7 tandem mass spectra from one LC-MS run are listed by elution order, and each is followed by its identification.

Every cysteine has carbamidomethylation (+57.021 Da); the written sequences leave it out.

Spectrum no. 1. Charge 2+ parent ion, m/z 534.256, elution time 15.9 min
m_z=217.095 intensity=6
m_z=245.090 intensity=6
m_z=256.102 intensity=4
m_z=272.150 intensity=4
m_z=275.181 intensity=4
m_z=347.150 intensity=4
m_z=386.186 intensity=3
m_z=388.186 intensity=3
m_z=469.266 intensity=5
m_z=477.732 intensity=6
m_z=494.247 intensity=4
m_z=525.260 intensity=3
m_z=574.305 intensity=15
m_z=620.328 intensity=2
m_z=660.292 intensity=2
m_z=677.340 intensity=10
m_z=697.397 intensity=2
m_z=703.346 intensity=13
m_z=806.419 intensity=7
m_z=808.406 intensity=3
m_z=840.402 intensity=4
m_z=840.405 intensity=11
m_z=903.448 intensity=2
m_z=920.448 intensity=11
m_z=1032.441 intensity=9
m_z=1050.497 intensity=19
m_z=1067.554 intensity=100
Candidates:
#1 FNEGTDEKK - 90%
Fragment annotation:
m_z=217.095 intensity=6 label=none
m_z=245.090 intensity=6 label=b2-17
m_z=256.102 intensity=4 label=none
m_z=272.150 intensity=4 label=none
m_z=275.181 intensity=4 label=none
m_z=347.150 intensity=4 label=none
m_z=386.186 intensity=3 label=none
m_z=388.186 intensity=3 label=none
m_z=469.266 intensity=5 label=none
m_z=477.732 intensity=6 label=none
m_z=494.247 intensity=4 label=none
m_z=525.260 intensity=3 label=none
m_z=574.305 intensity=15 label=none
m_z=620.328 intensity=2 label=y5
m_z=660.292 intensity=2 label=none
m_z=677.340 intensity=10 label=y6
m_z=697.397 intensity=2 label=none
m_z=703.346 intensity=13 label=none
m_z=806.419 intensity=7 label=none
m_z=808.406 intensity=3 label=none
m_z=840.402 intensity=4 label=none
m_z=840.405 intensity=11 label=none
m_z=903.448 intensity=2 label=none
m_z=920.448 intensity=11 label=y8
m_z=1032.441 intensity=9 label=none
m_z=1050.497 intensity=19 label=none
m_z=1067.554 intensity=100 label=none

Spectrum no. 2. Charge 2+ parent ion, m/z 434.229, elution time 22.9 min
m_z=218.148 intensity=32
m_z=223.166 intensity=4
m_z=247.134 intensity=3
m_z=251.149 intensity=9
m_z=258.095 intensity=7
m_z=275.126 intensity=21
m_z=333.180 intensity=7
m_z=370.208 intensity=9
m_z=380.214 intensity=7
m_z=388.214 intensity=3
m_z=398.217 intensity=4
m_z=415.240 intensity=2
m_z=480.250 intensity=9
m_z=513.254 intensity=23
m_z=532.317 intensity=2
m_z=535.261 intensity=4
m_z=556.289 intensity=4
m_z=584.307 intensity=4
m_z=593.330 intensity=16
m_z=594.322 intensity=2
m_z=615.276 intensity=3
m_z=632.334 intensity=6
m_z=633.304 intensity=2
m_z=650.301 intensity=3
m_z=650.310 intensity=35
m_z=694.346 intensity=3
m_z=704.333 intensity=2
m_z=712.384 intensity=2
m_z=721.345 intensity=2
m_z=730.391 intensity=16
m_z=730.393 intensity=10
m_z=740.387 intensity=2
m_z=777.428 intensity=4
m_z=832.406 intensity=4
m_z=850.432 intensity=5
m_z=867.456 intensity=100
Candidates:
#1 HHLFDAK - 99%
Fragment annotation:
m_z=218.148 intensity=32 label=y2
m_z=223.166 intensity=4 label=none
m_z=247.134 intensity=3 label=a2
m_z=251.149 intensity=9 label=none
m_z=258.095 intensity=7 label=none
m_z=275.126 intensity=21 label=b2
m_z=333.180 intensity=7 label=y3
m_z=370.208 intensity=9 label=none
m_z=380.214 intensity=7 label=none
m_z=388.214 intensity=3 label=b3
m_z=398.217 intensity=4 label=internal-HLF
m_z=415.240 intensity=2 label=none
m_z=480.250 intensity=9 label=y4
m_z=513.254 intensity=23 label=none
m_z=532.317 intensity=2 label=none
m_z=535.261 intensity=4 label=none
m_z=556.289 intensity=4 label=none
m_z=584.307 intensity=4 label=none
m_z=593.330 intensity=16 label=y5
m_z=594.322 intensity=2 label=none
m_z=615.276 intensity=3 label=none
m_z=632.334 intensity=6 label=none
m_z=633.304 intensity=2 label=none
m_z=650.301 intensity=3 label=b5
m_z=650.310 intensity=35 label=none
m_z=694.346 intensity=3 label=none
m_z=704.333 intensity=2 label=none
m_z=712.384 intensity=2 label=y6-18
m_z=721.345 intensity=2 label=b6
m_z=730.391 intensity=16 label=y6
m_z=730.393 intensity=10 label=none
m_z=740.387 intensity=2 label=none
m_z=777.428 intensity=4 label=none
m_z=832.406 intensity=4 label=none
m_z=850.432 intensity=5 label=none
m_z=867.456 intensity=100 label=p

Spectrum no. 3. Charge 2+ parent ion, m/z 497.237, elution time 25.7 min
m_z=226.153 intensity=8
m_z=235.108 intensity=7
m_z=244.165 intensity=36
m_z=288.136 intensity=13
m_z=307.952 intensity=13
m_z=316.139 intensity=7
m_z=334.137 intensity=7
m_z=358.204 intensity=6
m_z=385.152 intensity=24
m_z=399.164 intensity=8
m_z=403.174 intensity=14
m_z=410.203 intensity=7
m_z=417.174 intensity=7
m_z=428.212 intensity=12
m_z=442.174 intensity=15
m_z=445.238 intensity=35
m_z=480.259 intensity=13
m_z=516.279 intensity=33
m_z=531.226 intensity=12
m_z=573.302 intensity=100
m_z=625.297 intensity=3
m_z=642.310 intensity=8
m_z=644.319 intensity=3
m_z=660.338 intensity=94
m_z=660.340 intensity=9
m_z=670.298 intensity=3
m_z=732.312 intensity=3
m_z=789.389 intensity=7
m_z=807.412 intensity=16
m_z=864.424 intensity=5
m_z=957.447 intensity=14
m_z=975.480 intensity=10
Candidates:
#1 EGFSGASNPK - 99%
Fragment annotation:
m_z=226.153 intensity=8 label=y2-18
m_z=235.108 intensity=7 label=internal-FS
m_z=244.165 intensity=36 label=y2
m_z=288.136 intensity=13 label=none
m_z=307.952 intensity=13 label=none
m_z=316.139 intensity=7 label=none
m_z=334.137 intensity=7 label=b3
m_z=358.204 intensity=6 label=y3
m_z=385.152 intensity=24 label=none
m_z=399.164 intensity=8 label=none
m_z=403.174 intensity=14 label=none
m_z=410.203 intensity=7 label=none
m_z=417.174 intensity=7 label=none
m_z=428.212 intensity=12 label=y4-17
m_z=442.174 intensity=15 label=none
m_z=445.238 intensity=35 label=y4
m_z=480.259 intensity=13 label=none
m_z=516.279 intensity=33 label=y5
m_z=531.226 intensity=12 label=b6-18
m_z=573.302 intensity=100 label=y6
m_z=625.297 intensity=3 label=none
m_z=642.310 intensity=8 label=y7-18
m_z=644.319 intensity=3 label=none
m_z=660.338 intensity=94 label=y7
m_z=660.340 intensity=9 label=none
m_z=670.298 intensity=3 label=none
m_z=732.312 intensity=3 label=none
m_z=789.389 intensity=7 label=y8-18
m_z=807.412 intensity=16 label=y8
m_z=864.424 intensity=5 label=y9
m_z=957.447 intensity=14 label=none
m_z=975.480 intensity=10 label=none

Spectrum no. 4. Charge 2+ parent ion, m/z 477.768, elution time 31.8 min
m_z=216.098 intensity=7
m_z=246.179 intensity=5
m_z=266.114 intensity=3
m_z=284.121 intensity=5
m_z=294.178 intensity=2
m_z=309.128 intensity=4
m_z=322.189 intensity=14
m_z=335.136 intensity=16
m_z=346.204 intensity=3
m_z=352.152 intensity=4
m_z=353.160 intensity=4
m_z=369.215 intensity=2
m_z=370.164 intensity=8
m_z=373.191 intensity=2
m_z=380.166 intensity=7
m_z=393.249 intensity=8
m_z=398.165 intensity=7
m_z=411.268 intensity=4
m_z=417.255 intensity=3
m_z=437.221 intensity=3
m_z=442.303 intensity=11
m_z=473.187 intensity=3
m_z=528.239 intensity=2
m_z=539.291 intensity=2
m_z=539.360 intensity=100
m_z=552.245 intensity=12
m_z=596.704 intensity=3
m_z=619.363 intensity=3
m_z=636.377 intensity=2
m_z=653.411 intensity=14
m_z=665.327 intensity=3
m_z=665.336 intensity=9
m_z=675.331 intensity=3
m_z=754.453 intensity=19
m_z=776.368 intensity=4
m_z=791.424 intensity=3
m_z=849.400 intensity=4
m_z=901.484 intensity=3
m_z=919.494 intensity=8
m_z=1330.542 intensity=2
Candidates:
#1 EATNPPVVK - 99%
Fragment annotation:
m_z=216.098 intensity=7 label=internal-TN
m_z=246.179 intensity=5 label=y2
m_z=266.114 intensity=3 label=none
m_z=284.121 intensity=5 label=b3-18
m_z=294.178 intensity=2 label=none
m_z=309.128 intensity=4 label=none
m_z=322.189 intensity=14 label=none
m_z=335.136 intensity=16 label=none
m_z=346.204 intensity=3 label=none
m_z=352.152 intensity=4 label=none
m_z=353.160 intensity=4 label=none
m_z=369.215 intensity=2 label=y7-17^2
m_z=370.164 intensity=8 label=none
m_z=373.191 intensity=2 label=none
m_z=380.166 intensity=7 label=none
m_z=393.249 intensity=8 label=none
m_z=398.165 intensity=7 label=b4-18
m_z=411.268 intensity=4 label=none
m_z=417.255 intensity=3 label=none
m_z=437.221 intensity=3 label=none
m_z=442.303 intensity=11 label=y4
m_z=473.187 intensity=3 label=none
m_z=528.239 intensity=2 label=none
m_z=539.291 intensity=2 label=none
m_z=539.360 intensity=100 label=y5
m_z=552.245 intensity=12 label=none
m_z=596.704 intensity=3 label=none
m_z=619.363 intensity=3 label=none
m_z=636.377 intensity=2 label=y6-17
m_z=653.411 intensity=14 label=y6
m_z=665.327 intensity=3 label=none
m_z=665.336 intensity=9 label=none
m_z=675.331 intensity=3 label=none
m_z=754.453 intensity=19 label=y7
m_z=776.368 intensity=4 label=none
m_z=791.424 intensity=3 label=none
m_z=849.400 intensity=4 label=none
m_z=901.484 intensity=3 label=none
m_z=919.494 intensity=8 label=none
m_z=1330.542 intensity=2 label=none

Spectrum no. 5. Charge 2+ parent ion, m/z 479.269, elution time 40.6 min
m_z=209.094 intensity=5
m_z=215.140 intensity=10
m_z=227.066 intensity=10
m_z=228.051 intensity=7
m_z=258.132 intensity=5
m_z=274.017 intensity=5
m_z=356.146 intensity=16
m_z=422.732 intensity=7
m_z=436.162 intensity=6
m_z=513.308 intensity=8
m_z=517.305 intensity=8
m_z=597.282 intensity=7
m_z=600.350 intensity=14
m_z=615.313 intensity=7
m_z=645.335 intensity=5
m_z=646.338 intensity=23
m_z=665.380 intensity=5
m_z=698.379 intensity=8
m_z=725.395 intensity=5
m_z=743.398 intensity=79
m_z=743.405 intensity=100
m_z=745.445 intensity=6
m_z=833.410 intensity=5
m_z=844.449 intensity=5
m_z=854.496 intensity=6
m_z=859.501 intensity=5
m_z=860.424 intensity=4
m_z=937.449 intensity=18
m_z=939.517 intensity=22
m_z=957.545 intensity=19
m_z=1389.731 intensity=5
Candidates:
#1 LTPEEIQK - 98%
Fragment annotation:
m_z=209.094 intensity=5 label=none
m_z=215.140 intensity=10 label=b2
m_z=227.066 intensity=10 label=none
m_z=228.051 intensity=7 label=none
m_z=258.132 intensity=5 label=none
m_z=274.017 intensity=5 label=none
m_z=356.146 intensity=16 label=internal-PEE
m_z=422.732 intensity=7 label=y7^2
m_z=436.162 intensity=6 label=none
m_z=513.308 intensity=8 label=none
m_z=517.305 intensity=8 label=y4
m_z=597.282 intensity=7 label=none
m_z=600.350 intensity=14 label=none
m_z=615.313 intensity=7 label=none
m_z=645.335 intensity=5 label=none
m_z=646.338 intensity=23 label=y5
m_z=665.380 intensity=5 label=none
m_z=698.379 intensity=8 label=none
m_z=725.395 intensity=5 label=y6-18
m_z=743.398 intensity=79 label=y6
m_z=743.405 intensity=100 label=none
m_z=745.445 intensity=6 label=none
m_z=833.410 intensity=5 label=none
m_z=844.449 intensity=5 label=y7
m_z=854.496 intensity=6 label=none
m_z=859.501 intensity=5 label=none
m_z=860.424 intensity=4 label=none
m_z=937.449 intensity=18 label=none
m_z=939.517 intensity=22 label=none
m_z=957.545 intensity=19 label=none
m_z=1389.731 intensity=5 label=none

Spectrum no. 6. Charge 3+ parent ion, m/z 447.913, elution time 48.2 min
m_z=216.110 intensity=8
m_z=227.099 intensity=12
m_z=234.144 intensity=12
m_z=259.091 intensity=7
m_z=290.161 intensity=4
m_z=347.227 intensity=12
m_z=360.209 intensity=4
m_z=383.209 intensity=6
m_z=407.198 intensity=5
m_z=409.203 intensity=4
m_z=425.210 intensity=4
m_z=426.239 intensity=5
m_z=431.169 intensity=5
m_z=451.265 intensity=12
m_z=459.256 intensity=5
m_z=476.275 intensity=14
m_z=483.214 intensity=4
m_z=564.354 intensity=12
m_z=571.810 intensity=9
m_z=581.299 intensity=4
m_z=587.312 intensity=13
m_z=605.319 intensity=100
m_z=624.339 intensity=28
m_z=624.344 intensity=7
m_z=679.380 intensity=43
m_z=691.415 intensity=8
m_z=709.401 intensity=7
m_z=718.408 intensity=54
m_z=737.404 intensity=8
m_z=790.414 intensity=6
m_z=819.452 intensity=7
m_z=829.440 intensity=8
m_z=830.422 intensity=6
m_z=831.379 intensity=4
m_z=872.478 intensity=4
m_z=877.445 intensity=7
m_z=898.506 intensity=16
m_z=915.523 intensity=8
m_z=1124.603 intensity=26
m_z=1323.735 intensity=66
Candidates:
#1 AKPEPTIEELSK - 99%
Fragment annotation:
m_z=216.110 intensity=8 label=none
m_z=227.099 intensity=12 label=none
m_z=234.144 intensity=12 label=y2
m_z=259.091 intensity=7 label=none
m_z=290.161 intensity=4 label=none
m_z=347.227 intensity=12 label=y3
m_z=360.209 intensity=4 label=b7-18^2
m_z=383.209 intensity=6 label=none
m_z=407.198 intensity=5 label=none
m_z=409.203 intensity=4 label=b4-17
m_z=425.210 intensity=4 label=none
m_z=426.239 intensity=5 label=b4
m_z=431.169 intensity=5 label=none
m_z=451.265 intensity=12 label=none
m_z=459.256 intensity=5 label=y4-17
m_z=476.275 intensity=14 label=y4
m_z=483.214 intensity=4 label=none
m_z=564.354 intensity=12 label=none
m_z=571.810 intensity=9 label=y10^2
m_z=581.299 intensity=4 label=none
m_z=587.312 intensity=13 label=y5-18
m_z=605.319 intensity=100 label=y5
m_z=624.339 intensity=28 label=b6
m_z=624.344 intensity=7 label=none
m_z=679.380 intensity=43 label=none
m_z=691.415 intensity=8 label=none
m_z=709.401 intensity=7 label=none
m_z=718.408 intensity=54 label=y6
m_z=737.404 intensity=8 label=none
m_z=790.414 intensity=6 label=none
m_z=819.452 intensity=7 label=y7
m_z=829.440 intensity=8 label=none
m_z=830.422 intensity=6 label=none
m_z=831.379 intensity=4 label=none
m_z=872.478 intensity=4 label=none
m_z=877.445 intensity=7 label=none
m_z=898.506 intensity=16 label=y8-18
m_z=915.523 intensity=8 label=none
m_z=1124.603 intensity=26 label=y10-18
m_z=1323.735 intensity=66 label=none

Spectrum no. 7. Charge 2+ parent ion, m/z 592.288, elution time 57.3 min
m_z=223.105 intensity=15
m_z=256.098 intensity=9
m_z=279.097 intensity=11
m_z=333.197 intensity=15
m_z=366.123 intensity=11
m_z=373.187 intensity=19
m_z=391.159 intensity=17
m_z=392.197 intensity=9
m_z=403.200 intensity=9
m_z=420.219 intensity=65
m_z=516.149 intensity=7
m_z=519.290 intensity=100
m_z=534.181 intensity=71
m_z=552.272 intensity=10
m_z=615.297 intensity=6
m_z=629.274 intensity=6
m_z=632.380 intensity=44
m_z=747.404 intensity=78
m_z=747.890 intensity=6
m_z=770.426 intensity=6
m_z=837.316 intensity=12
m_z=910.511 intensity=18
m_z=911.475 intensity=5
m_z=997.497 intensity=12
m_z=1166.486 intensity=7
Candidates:
#1 EGSYDIVSGTR - 99%
Fragment annotation:
m_z=223.105 intensity=15 label=none
m_z=256.098 intensity=9 label=b3-18
m_z=279.097 intensity=11 label=internal-YD
m_z=333.197 intensity=15 label=none
m_z=366.123 intensity=11 label=none
m_z=373.187 intensity=19 label=none
m_z=391.159 intensity=17 label=none
m_z=392.197 intensity=9 label=none
m_z=403.200 intensity=9 label=y4-17
m_z=420.219 intensity=65 label=y4
m_z=516.149 intensity=7 label=none
m_z=519.290 intensity=100 label=y5
m_z=534.181 intensity=71 label=b5-18
m_z=552.272 intensity=10 label=none
m_z=615.297 intensity=6 label=none
m_z=629.274 intensity=6 label=none
m_z=632.380 intensity=44 label=y6
m_z=747.404 intensity=78 label=y7
m_z=747.890 intensity=6 label=none
m_z=770.426 intensity=6 label=none
m_z=837.316 intensity=12 label=none
m_z=910.511 intensity=18 label=none
m_z=911.475 intensity=5 label=none
m_z=997.497 intensity=12 label=y9
m_z=1166.486 intensity=7 label=none

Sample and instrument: The sample derives from Xenopus laevis. Sample details: material: chromatin immunoprecipitate from sperm nuclei replicated in egg extract; extract: formaldehyde cross-linked chromatin immunoprecipitation, in-gel tryptic digest. Digest: trypsin. Instrument used: TripleTOF 4600.